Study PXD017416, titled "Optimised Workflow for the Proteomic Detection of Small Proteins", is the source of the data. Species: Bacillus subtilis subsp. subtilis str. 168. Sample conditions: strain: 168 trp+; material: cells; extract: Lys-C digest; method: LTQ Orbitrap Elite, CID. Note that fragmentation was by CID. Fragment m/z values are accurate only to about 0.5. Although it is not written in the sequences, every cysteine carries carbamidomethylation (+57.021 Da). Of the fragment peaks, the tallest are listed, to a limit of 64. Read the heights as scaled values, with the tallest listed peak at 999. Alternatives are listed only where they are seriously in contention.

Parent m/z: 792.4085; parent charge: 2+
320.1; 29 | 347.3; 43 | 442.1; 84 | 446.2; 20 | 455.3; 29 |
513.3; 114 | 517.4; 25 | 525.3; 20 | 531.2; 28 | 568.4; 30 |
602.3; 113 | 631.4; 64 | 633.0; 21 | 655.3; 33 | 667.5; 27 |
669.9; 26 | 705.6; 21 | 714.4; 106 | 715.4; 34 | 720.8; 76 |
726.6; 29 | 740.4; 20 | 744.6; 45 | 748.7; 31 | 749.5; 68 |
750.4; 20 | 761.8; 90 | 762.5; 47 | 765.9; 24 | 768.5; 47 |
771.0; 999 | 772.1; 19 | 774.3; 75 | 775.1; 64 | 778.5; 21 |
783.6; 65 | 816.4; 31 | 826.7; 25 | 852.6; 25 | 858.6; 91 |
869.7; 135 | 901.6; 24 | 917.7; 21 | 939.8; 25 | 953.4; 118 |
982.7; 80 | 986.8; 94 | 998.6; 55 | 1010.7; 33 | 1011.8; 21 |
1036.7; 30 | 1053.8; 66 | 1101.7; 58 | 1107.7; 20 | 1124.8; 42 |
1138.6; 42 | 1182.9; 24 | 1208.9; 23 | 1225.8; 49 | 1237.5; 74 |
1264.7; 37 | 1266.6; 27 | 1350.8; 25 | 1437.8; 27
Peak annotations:
y3 347.3
y4 446.2
y5 517.4
y6 631.4
y7 744.6
y8 858.6
y10 986.8
y11 1101.7
y12 1264.7
y12++ 633.0
y13++ 714.4
b5 655.3
b8 953.4
b10 1138.6
b12 1350.8
b13 1437.8
y7-H2O 726.6
a3 455.3
prec-H2O++ 783.6
Matches: {"[Carbamyl]-LYYDGANLNAVLSK": "90%"}
PTMs: carbamylation on the N-terminus | Monoisotopic mass: 1582.7991 Da | Precursor mass error: +2.1 ppm | Bonds covered: 13 of 13 | Protein: Probable glycine dehydrogenase (decarboxylating) subunit 2 (gcvPB, P54377) | Residues: 243-256 | Neutral mass: 1582.802 Da | Order not fixed by the main ion series: none